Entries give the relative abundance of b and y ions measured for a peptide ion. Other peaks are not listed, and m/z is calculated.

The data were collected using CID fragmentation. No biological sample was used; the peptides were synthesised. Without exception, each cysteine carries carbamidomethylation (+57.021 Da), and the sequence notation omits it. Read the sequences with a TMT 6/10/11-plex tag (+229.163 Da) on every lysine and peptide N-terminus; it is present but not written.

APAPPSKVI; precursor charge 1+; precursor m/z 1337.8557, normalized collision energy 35
469.297 3 b3
588.428 2 y3
675.460 2 y4
750.435 1 b6
772.513 5 y5
869.566 100 y6
940.603 3 y7
1037.656 87 y8
1107.693 22 b7
1206.761 32 b8

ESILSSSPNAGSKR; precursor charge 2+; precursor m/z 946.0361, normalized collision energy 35
359.213 26 b1
446.245 58 b2
479.785 5 y7^2
532.377 11 y2
559.329 58 b3
566.817 5 y9^2
610.333 10 y10^2
619.409 3 y3
666.875 10 y11^2
672.413 81 b4
676.430 24 y4
723.417 11 y12^2
747.467 15 y5
759.445 50 b5
766.933 84 y13^2
846.477 29 b6
858.980 37 b13^2
861.510 6 y6
933.509 29 b7
958.563 100 y7
1030.562 2 b8
1045.595 45 y8
1132.627 52 y9
1144.605 16 b9
1215.642 18 b10
1219.659 98 y10
1272.663 11 b11
1332.743 81 y11
1359.695 8 b12
1445.827 29 y12
1532.859 44 y13
1716.953 27 b13

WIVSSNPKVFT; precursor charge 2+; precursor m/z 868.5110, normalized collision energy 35
416.250 17 b1
529.334 18 b2
554.814 3 y8^2
604.348 4 y9^2
628.402 21 b3
660.890 6 y10^2
685.913 28 b8^2
715.434 19 b4
723.460 7 y4
735.448 28 b9^2
802.466 15 b5
808.982 100 b10^2
820.513 35 y5
916.509 12 b6
934.556 9 y6
1013.562 3 b7
1021.588 8 y7
1108.620 21 y8
1207.688 16 y9
1320.772 11 y10

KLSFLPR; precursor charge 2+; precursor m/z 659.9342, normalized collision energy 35
272.172 12 y2
385.256 7 y3
467.810 61 b4^2
524.352 100 b5^2
532.324 7 y4
572.878 15 b6^2
587.428 28 b1
619.356 16 y5
700.512 11 b2
732.440 28 y6
787.544 8 b3
934.613 31 b4
1047.697 63 b5
1144.749 12 b6

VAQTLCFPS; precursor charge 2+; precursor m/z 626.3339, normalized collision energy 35
203.103 42 y2
329.239 1 b1
350.171 23 y3
400.276 2 b2
510.202 30 y4
528.334 6 b3
724.333 4 y6
742.466 20 b5
902.497 40 b6
923.429 6 y8
1049.565 100 b7

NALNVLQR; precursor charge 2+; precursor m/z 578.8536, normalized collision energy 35
175.119 19 y1
303.178 5 y2
344.213 34 b1
415.250 36 b2
416.262 15 y3
515.330 11 y4
528.334 32 b3
629.373 23 y5
642.377 81 b4
741.446 100 b5
742.457 63 y6
813.494 44 y7
854.530 69 b6
982.588 45 b7

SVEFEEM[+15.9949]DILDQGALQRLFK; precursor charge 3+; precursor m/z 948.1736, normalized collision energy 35
376.276 8 y1
545.313 8 b3
636.428 17 y3
645.398 100 y9^2
815.996 42 y12^2
821.424 17 b5
920.588 25 y5
1149.604 17 y17^2
1212.529 8 b8
1553.724 8 b11

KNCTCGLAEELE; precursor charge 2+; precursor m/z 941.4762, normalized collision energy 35
587.428 3 b1
590.267 8 y5
646.846 22 b7^2
682.365 26 b8^2
701.471 2 b2
746.886 40 b9^2
811.408 100 b10^2
867.950 50 b11^2
962.549 2 b4
1122.580 2 b5
1179.601 2 b6
1292.686 6 b7
1363.723 3 b8
1492.765 1 b9

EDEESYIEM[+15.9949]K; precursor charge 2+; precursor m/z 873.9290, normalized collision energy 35
359.213 19 b1
376.276 21 y1
474.240 100 b2
523.311 18 y2
603.282 35 b3
652.354 22 y3
732.325 51 b4
765.438 15 y4
819.357 23 b5
928.501 11 y5
982.420 39 b6
1015.533 34 y6
1095.504 54 b7
1144.576 21 y7
1224.547 75 b8
1273.618 42 y8
1371.582 11 b9
1388.645 14 y9

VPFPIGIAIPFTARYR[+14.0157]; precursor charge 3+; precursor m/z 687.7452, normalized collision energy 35
329.239 9 b1
462.756 8 y7^2
519.298 2 y8^2
554.817 1 y9^2
573.360 7 b3
639.870 2 y11^2
696.411 1 y12^2
744.938 8 y13^2
783.497 3 b5
818.472 2 y14^2
840.518 11 b6
855.519 2 b14^2
866.998 100 y15^2
924.505 15 y7
937.051 3 b15^2
953.602 8 b7
1024.639 5 b8
1037.589 1 y8
1108.626 1 y9
1137.723 3 b9

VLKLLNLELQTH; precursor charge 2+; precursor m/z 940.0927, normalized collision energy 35
329.239 2 b1
385.183 1 y3
442.323 2 b2
498.267 5 y4
570.399 7 b6^2
627.310 12 y5
691.463 40 b8^2
740.394 4 y6
748.005 35 b9^2
775.977 2 y11^2
799.581 8 b3
812.034 100 b10^2
854.437 8 y7
862.558 65 b11^2
912.665 11 b4
967.521 2 y8
1025.749 12 b5
1080.605 3 y9
1139.792 9 b6
1252.876 9 b7
1381.918 16 b8
1437.863 2 y10
1495.002 13 b9
1550.947 3 y11
1623.061 11 b10
1724.109 8 b11